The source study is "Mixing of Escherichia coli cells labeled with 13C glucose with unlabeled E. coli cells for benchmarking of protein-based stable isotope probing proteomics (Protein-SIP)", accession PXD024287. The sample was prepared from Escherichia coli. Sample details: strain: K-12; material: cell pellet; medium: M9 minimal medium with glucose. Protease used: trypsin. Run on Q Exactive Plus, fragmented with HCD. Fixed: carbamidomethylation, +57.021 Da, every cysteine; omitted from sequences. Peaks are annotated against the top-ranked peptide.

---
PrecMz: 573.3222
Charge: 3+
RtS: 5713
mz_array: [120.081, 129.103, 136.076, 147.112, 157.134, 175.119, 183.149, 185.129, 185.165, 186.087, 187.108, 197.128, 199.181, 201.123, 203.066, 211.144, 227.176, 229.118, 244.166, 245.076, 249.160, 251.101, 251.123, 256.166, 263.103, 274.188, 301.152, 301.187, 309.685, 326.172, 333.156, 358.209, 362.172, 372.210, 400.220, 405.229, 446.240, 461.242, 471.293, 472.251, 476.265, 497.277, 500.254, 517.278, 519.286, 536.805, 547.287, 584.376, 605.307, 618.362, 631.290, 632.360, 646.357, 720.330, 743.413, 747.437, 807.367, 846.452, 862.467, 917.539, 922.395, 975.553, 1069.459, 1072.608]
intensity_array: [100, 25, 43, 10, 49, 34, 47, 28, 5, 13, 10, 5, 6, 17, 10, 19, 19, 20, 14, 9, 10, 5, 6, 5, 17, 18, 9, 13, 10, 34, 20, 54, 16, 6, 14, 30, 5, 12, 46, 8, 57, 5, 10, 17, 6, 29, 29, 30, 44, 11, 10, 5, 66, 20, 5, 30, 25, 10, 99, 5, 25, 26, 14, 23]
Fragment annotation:
y1: 147.112
y2: 244.166
y3: 301.187
y4: 358.209
y5: 471.293
y6: 584.376
y7: 747.437
y8: 862.467
y9: 975.553
y10: 1072.608
y10 2+: 536.805
b3: 301.152
b4: 400.220
b5: 547.287
b6: 646.357
b7: 743.413
b7 2+: 372.210
y1-H2O: 129.103
a6: 618.362
internal PI-CO: 183.149
internal VP: 197.128
internal II-CO: 199.181
internal ID-CO: 201.123
internal PI: 211.144
internal II: 227.176
internal ID: 229.118
internal PID: 326.172
internal DVF: 362.172
internal DVFV: 461.242
Imm-F: 120.081
Imm-Y: 136.076
First choice: GKDVFVPIDYIIGGPK, probability 99%
PTMs: none | Elemental formula: C82H128N18O22 | Monoisotopic mass: 1716.9451 Da | Error: -0.2 ppm | Bond coverage: 13 of 15 | Neutral mass: 1716.945 Da